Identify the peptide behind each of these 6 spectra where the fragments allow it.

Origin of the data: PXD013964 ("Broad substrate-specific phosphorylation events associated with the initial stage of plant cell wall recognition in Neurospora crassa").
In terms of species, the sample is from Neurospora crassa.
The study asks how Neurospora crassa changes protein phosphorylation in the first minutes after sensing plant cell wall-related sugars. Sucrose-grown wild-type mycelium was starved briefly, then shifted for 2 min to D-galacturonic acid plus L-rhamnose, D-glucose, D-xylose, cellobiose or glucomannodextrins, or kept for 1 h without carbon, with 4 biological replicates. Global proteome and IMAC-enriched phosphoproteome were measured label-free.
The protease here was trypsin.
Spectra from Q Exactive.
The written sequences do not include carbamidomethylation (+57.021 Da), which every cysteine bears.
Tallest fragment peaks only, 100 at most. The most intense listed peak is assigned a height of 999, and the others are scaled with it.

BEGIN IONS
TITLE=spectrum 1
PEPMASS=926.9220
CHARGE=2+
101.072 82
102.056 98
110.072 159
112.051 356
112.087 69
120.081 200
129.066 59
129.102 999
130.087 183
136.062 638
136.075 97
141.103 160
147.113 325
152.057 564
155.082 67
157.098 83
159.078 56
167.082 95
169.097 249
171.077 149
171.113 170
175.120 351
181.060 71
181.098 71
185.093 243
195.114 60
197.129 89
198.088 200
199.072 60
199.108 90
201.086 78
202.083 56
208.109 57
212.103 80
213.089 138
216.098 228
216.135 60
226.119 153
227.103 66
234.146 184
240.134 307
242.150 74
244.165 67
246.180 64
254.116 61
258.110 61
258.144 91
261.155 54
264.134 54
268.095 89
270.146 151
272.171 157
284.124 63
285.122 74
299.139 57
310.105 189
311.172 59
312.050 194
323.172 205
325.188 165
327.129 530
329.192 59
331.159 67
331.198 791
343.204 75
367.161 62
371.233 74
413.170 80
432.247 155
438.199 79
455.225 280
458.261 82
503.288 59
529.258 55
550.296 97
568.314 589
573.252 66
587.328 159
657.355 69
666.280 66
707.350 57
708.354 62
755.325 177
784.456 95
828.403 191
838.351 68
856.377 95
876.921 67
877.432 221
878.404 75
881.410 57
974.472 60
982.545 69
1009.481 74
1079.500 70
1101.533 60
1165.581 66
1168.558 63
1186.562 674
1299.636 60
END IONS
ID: S(ph)QEKLPDAEAEAATPSK at M+1 99%
Modifications: phosphorylation on S1
Explained intensity: 39%
Backbone bonds with an ion: 8 of 16
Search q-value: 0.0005
Source protein: Rho GTPase activator (NCU00196, U9W393)
Organism: Neurospora crassa
Neutral mass: 1851.829 Da (M+1 peak)
Ions assigned: immonium Q at 101.072, immonium E at 102.056, y1-18 at 129.102, y1-17 at 130.087, y1 at 147.113, b2-98 at 198.088, y2-18 at 216.135, y2 at 234.146, internal ATP at 270.146, internal PDA at 284.124, b3-98 at 327.129, y3 at 331.198, internal PDAE at 413.170, y4 at 432.247, b4-98 at 455.225, y5 at 503.288, b5-98 at 568.314, b5 at 666.280, parent-98(2+) at 877.432, y10 at 974.472, y12-18 at 1168.558, y12 at 1186.562, y13 at 1299.636

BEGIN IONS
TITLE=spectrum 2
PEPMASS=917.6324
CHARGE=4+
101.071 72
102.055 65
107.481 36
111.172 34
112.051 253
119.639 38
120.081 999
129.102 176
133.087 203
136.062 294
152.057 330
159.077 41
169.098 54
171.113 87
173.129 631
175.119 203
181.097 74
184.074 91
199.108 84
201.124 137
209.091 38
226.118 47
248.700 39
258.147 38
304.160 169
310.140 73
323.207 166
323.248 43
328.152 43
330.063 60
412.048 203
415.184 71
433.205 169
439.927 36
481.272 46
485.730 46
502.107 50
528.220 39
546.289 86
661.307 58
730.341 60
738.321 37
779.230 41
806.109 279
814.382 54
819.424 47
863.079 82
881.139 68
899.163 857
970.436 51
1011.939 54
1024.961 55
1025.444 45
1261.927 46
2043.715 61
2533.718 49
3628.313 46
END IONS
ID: TVPTESFFNFFS(ph)PPKAPTDDDESTTS(ph)DIEER at M+1 20%; else TVPTES(ph)FFNFFSPPKAPTDDDESTTS(ph)DIEER at M+1 10%; else TVPT(ph)ESFFNFFSPPKAPTDDDESTTS(ph)DIEER at M+1 5%; else something else 65%
The peaks do not settle the modification site.
Neutral mass: 3666.500 Da (M+1 peak)
Ions assigned for the leading candidate: immonium E at 102.055, immonium F at 120.081, a2 at 173.129, y1 at 175.119, b2 at 201.124, y2 at 304.160, internal PTE-18 at 310.140, internal PPK at 323.207, internal PTE at 328.152, internal PTES at 415.184, y3 at 433.205, y4 at 546.289, y6-98 at 730.341

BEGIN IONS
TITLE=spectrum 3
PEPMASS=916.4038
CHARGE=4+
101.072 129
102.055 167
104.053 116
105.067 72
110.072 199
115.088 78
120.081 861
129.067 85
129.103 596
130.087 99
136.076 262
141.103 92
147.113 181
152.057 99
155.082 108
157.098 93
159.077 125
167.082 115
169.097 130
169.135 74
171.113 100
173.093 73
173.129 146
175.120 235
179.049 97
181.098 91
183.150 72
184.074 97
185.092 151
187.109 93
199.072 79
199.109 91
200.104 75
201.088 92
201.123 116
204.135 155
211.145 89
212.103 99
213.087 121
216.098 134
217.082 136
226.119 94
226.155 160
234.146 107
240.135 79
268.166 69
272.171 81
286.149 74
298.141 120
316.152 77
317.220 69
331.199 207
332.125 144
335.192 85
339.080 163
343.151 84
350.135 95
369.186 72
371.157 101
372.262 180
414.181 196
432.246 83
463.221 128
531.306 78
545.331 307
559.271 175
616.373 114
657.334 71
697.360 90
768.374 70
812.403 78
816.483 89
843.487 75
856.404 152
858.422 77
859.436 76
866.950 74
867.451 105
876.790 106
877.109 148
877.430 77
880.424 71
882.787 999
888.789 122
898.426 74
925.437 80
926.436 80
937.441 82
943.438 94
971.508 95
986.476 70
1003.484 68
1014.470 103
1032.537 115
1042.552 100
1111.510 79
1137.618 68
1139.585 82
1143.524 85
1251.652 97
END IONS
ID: KATEEPAESAETVDTMDTTADADAAAASS(ph)DEKPKK at M+1 45%; else KATEEPAESAETVDTMDTTADADAAAAS(ph)SDEKPKK at M+1 40%; else something else 15%
The peaks do not settle the modification site.
Source protein: RNA-binding protein (NCU04273, Q1K795)
Organism: Neurospora crassa
Neutral mass: 3661.586 Da (M+1 peak)
Ions assigned for the leading candidate: immonium E at 102.055, immonium M at 104.053, y1-18 at 129.103, y1-17 at 130.087, y1 at 147.113, y3 at 372.262, b9-18(2+) at 463.221, b5 at 559.271, b8 at 856.404, b9-18 at 925.437, b9-18 iso1 at 926.436, y19-98(2+) at 937.441, b9 at 943.438, y9-98 at 971.508, a10 at 986.476, b10 at 1014.470, y10-98 at 1042.552, b11 at 1143.524

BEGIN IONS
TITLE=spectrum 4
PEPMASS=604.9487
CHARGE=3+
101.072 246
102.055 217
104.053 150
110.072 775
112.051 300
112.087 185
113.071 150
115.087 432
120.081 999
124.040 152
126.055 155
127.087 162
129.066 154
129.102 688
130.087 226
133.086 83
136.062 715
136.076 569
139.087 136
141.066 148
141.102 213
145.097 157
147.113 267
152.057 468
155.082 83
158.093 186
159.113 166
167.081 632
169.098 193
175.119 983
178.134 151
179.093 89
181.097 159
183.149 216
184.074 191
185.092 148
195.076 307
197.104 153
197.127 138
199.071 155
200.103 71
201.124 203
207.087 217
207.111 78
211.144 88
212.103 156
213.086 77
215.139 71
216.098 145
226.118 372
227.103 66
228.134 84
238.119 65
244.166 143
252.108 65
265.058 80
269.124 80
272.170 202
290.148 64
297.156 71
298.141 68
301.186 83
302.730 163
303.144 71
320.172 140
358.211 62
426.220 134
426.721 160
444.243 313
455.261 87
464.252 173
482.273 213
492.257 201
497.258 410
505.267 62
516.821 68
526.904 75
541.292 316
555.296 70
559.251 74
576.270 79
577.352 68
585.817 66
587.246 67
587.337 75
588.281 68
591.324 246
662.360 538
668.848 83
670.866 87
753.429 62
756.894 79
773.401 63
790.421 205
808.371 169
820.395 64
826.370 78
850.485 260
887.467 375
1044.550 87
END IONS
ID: GRPSSNSGT(ph)PQASSNKR at M+2 30%; else GRPSSNS(ph)GTPQASSNKR at M+2 25%; else GRPS(ph)SNSGTPQASSNKR at M+2 10%; else GRPSS(ph)NSGTPQASSNKR at M+2 10%; else something else 25%
The peaks do not settle the modification site.
Neutral mass: 1811.824 Da (M+2 peak)
Ions assigned for the leading candidate: immonium Q at 101.072, immonium R-17 at 112.087, y1-17 at 158.093, y1 at 175.119, b2-17 at 197.104, y8(2+) at 444.243, y5 at 591.324, y6 at 662.360, y7-17 at 773.401, y7 at 790.421, b9-98 at 826.370, y8 at 887.467

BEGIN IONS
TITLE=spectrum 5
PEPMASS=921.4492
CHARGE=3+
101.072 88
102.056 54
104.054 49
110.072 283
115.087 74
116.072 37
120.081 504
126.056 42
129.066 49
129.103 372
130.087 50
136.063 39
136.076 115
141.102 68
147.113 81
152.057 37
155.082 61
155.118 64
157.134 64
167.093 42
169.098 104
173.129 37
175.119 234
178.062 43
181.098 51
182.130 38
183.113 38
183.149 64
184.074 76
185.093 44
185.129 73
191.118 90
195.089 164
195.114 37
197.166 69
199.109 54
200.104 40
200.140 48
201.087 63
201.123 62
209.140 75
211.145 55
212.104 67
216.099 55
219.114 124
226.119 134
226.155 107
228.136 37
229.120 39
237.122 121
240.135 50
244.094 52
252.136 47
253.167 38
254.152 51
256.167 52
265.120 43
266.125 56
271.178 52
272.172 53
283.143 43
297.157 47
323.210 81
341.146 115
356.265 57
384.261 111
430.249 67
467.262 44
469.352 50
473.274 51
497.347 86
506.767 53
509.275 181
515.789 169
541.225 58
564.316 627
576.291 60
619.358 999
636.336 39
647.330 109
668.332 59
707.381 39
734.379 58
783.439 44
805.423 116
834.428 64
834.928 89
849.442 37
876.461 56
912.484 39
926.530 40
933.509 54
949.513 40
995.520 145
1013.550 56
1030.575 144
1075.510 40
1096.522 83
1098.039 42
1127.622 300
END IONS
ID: KAALLNGDET(ph)PAGDAEPPKADPTFVR at M+2 99%
Modifications: phosphorylation on T10
Explained intensity: 61%
Backbone bonds with an ion: 14 of 25
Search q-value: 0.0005
Source protein: INO80 complex subunit B-like conserved region domain-containing protein (NCU01534, V5INN8)
Organism: Neurospora crassa
Neutral mass: 2761.326 Da (M+2 peak)
Ions assigned: internal AG-28 at 101.072, immonium E at 102.056, immonium F at 120.081, internal AG at 129.066, internal PA-28 at 141.102, internal AL-28 at 157.134, internal PA at 169.098, y1 at 175.119, internal PT-18 at 181.098, b2-18 at 182.130, b2-17 at 183.113, internal AL at 185.129, internal PP at 195.114, internal PT at 199.109, b2 at 200.140, internal AE at 201.087, internal PAG at 226.119, internal PK at 226.155, internal LN at 228.136, internal AGD at 244.094, b3-18 at 253.167, b3-17 at 254.152, internal AAL at 256.167, b3 at 271.178, internal PPK at 323.210, internal PAGD at 341.146, a4 at 356.265, b4 at 384.261, y8(2+) at 467.262, a5 at 469.352, b5 at 497.347, internal PPKAD at 509.275, y9(2+) at 515.789, internal PAGDAE at 541.225, y10(2+) at 564.316, y5 at 619.358, b14-98(2+) at 668.332, y6 at 734.379, b8 at 783.439, y7 at 805.423, y16(2+) at 834.428, y16(2+) iso1 at 834.928, b9 at 912.484, y8 at 933.509, b10-98 at 995.520, y9-17 at 1013.550, y9 at 1030.575, y10 at 1127.622

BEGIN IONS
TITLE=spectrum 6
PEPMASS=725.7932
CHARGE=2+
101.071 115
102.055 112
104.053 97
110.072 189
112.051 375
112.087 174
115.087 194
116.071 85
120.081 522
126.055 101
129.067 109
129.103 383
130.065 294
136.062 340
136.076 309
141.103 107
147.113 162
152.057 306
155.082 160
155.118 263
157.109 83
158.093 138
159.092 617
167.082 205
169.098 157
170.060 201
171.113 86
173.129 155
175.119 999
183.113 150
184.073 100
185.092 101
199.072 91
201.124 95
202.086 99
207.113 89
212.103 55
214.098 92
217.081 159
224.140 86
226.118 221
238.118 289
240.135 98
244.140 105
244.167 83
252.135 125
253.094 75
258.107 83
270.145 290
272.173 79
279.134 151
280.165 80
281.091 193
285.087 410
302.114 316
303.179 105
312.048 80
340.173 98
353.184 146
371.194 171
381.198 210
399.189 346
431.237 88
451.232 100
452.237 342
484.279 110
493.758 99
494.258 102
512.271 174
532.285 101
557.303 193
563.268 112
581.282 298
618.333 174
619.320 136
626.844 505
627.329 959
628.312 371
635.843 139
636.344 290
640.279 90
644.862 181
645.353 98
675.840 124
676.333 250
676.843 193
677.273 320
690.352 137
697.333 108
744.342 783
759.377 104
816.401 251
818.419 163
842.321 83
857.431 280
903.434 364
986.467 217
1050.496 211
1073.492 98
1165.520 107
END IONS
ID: WDFSGS(ph)GTTQQR at M+1 95%
Modifications: phosphorylation on S6
Explained intensity: 22%
Backbone bonds with an ion: 6 of 11
Source protein: Frequency clock protein (frq, P19970)
Organism: Neurospora crassa
Neutral mass: 1449.572 Da (M+1 peak)
Ions assigned: immonium Q at 101.071, immonium R-17 at 112.087, immonium F at 120.081, y1-18 at 157.109, y1-17 at 158.093, immonium W at 159.092, y1 at 175.119, b2 at 302.114, y2 at 303.179, y3 at 431.237, y4 at 532.285, y6 at 690.352, y7-98 at 759.377, y8-98 at 816.401, y9-98 at 903.434, y10-98 at 1050.496, y11-98 at 1165.520